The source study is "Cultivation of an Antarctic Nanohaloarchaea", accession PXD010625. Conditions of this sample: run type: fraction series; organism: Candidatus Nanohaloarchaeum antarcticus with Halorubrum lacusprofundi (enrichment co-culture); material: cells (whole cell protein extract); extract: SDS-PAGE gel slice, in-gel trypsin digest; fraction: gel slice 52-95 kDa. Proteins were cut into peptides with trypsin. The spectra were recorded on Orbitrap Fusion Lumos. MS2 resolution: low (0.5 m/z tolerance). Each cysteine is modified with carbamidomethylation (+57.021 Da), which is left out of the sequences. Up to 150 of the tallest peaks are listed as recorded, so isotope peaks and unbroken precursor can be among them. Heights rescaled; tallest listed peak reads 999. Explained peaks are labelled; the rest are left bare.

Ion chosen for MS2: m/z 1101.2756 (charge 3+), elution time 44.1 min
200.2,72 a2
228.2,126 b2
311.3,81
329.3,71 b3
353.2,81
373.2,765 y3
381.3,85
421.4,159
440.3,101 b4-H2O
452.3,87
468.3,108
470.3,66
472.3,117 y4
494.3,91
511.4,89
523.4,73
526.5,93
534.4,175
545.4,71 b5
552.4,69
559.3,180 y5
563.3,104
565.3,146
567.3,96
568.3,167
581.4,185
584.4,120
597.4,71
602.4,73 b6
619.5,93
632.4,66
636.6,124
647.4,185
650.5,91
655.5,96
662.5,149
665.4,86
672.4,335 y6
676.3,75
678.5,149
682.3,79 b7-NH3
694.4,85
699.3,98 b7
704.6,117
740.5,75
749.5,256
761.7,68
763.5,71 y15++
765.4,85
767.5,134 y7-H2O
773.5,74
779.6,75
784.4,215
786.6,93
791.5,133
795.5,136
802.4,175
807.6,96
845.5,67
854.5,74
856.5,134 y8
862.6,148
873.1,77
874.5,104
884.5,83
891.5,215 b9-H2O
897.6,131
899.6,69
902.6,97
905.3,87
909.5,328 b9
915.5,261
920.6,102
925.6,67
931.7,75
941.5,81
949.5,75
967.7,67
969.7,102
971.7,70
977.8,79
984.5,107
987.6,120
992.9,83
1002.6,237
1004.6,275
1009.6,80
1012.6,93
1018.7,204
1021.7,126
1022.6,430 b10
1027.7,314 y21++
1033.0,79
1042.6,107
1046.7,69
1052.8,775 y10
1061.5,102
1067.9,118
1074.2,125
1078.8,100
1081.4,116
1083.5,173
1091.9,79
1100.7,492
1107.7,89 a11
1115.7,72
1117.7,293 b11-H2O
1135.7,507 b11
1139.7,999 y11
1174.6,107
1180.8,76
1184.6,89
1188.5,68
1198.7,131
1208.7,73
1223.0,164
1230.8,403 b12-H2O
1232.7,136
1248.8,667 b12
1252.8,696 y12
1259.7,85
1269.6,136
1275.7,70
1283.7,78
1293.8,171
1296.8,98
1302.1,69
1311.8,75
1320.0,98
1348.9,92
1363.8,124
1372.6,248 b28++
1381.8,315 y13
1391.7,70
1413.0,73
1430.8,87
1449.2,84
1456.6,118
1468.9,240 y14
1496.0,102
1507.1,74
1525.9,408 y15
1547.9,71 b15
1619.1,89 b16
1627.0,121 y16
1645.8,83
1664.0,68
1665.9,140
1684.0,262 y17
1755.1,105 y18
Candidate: NLTESGPPLILLPTTAGTGSEISPVAILSVPEK
How sure: confident, 99%
Mods: none | Molecular formula: C148H249N35O49 | Error: -0.6 ppm | Bonds covered: 23 of 32